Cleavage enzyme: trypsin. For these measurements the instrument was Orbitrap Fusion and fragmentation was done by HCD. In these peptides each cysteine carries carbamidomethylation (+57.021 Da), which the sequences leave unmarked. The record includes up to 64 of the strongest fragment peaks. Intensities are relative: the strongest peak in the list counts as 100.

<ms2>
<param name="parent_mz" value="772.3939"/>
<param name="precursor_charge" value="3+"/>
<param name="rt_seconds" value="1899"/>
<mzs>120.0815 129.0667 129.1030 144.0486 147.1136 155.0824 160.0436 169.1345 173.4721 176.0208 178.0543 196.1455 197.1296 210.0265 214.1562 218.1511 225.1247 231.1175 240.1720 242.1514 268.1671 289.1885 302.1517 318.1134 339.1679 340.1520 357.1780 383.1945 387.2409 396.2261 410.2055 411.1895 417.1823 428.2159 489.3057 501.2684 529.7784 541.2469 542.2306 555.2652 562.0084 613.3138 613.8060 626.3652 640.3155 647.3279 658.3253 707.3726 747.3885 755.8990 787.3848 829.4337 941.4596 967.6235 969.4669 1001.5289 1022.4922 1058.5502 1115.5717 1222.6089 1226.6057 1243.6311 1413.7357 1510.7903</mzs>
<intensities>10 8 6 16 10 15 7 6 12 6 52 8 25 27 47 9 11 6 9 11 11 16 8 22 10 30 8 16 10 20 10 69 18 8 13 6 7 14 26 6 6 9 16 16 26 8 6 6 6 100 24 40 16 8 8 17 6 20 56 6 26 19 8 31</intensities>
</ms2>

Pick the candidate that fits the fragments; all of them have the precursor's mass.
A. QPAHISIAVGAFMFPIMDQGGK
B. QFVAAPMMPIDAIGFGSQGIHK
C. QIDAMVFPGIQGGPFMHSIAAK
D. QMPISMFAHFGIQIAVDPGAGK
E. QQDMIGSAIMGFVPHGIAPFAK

Option C.

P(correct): 0.99
Marked peaks:
147.11,y1
218.15,y2
289.19,y3
489.31,y5
626.37,y6
1001.53,y9
501.27,y9^2
1058.55,y10
529.78,y10^2
1115.57,y11
1243.63,y12
1413.74,y14
707.37,y14^2
1510.79,y15
755.90,y15^2
829.43,y16^2
242.15,b2
357.18,b3
428.22,b4
658.33,b6
129.10,y1-H2O
1226.61,y12-NH3
613.31,y12-H2O^2
613.81,y12-NH3^2
747.39,y15-NH3^2
225.12,b2-NH3
339.17,b3-H2O
340.15,b3-NH3
410.21,b4-H2O
411.19,b4-NH3
541.25,b5-H2O
542.23,b5-NH3
640.32,b6-H2O
787.38,b7-H2O
941.46,b9-H2O
214.16,a2
155.08,PG internal
231.12,MV internal
268.17,PGI internal
302.15,FPG internal
318.11,DAM internal
396.23,PGIQ internal
417.18,DAMV internal
120.08,imm. F